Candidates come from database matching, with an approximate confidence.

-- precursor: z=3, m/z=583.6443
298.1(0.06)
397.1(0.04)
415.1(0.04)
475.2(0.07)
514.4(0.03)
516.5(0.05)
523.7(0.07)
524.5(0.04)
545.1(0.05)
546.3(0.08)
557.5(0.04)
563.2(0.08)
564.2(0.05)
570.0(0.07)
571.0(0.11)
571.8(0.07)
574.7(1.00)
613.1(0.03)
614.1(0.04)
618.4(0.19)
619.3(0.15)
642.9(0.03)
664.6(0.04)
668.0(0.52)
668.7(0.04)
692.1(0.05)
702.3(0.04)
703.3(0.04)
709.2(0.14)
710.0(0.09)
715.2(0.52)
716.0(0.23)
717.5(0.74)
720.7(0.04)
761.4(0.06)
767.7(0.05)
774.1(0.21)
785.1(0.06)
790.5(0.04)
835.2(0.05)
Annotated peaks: y10²⁺ (618.4), y11²⁺ (668.0), y12²⁺ (717.5), y13²⁺ (774.1), b7 (790.5)
Call: DSIVVFEGELESLRR
Match probability: 90%
Calculated mass: 1747.9105 Da | Matched intensity: 32% | Cleavages seen: 5 of 14 | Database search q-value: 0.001 | Neutral mass: 1747.911 Da | Order not fixed by the main ion series: D1-S2, F6-E7, G8-R15

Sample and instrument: The study's record names Bathymodiolus thermophilus and Bathymodiolus azoricus. Sample details: material: gill tissue. The peptides come from proteins digested with trypsin. Low-resolution MS/MS; allow 0.5 m/z on fragment masses.